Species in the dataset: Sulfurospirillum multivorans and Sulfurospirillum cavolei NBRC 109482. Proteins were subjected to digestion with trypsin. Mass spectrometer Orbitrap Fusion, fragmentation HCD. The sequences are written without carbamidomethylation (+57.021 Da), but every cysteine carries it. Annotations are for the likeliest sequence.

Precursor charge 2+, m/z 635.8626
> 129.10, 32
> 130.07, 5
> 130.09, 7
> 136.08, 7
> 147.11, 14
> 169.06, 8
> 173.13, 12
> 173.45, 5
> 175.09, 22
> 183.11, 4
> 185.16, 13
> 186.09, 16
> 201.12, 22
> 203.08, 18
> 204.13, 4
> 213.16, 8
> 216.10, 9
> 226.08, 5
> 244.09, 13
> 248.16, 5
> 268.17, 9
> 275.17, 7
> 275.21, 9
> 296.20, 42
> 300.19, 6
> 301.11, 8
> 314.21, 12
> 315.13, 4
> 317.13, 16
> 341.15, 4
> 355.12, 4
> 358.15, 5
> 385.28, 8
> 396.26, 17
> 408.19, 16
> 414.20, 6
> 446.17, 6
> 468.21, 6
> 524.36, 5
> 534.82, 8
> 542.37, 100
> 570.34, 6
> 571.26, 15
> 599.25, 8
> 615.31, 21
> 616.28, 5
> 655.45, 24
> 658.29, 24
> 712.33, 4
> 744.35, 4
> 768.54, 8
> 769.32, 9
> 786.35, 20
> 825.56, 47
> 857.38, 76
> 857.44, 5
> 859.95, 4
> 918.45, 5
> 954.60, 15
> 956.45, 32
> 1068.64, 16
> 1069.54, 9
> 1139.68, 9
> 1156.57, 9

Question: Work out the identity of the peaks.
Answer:
mz,ion
147.11,y(1) +K
275.21,y(2) +K
542.37,y(5) +PGL
655.45,y(6) +I
768.54,y(7) +L
825.56,y(8) +G
954.60,y(9) +E
1068.64,y(10) +N
534.82,y(10)(2+)
1139.68,y(11) +A
570.34,y(11)(2+)
203.08,b(2) +MA
317.13,b(3) +N
446.17,b(4) +E
616.28,b(6) +GL
129.10,y(1)-18
130.09,y(1)-17
599.25,b(6)-17
712.33,b(7)-17
175.09,a(2)
268.17,internal IPG
301.11,internal NEG
315.13,internal ANE
396.26,internal PGLK
414.20,internal NEGL

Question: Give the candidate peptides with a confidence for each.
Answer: MANEGLIPGLKK, probability 99%

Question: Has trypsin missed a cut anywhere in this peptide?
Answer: Yes; the enzyme missed 1, after K11.

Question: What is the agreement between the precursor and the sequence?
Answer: theoretical_mz=635.8630; error=-0.7 ppm.

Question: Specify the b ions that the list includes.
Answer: b2, b3, b4 and b6.

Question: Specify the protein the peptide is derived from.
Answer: Small ribosomal subunit protein uS14 (rpsZ, A0AA86E3L1, Sulfurospirillum multivorans), residues 47 to 58.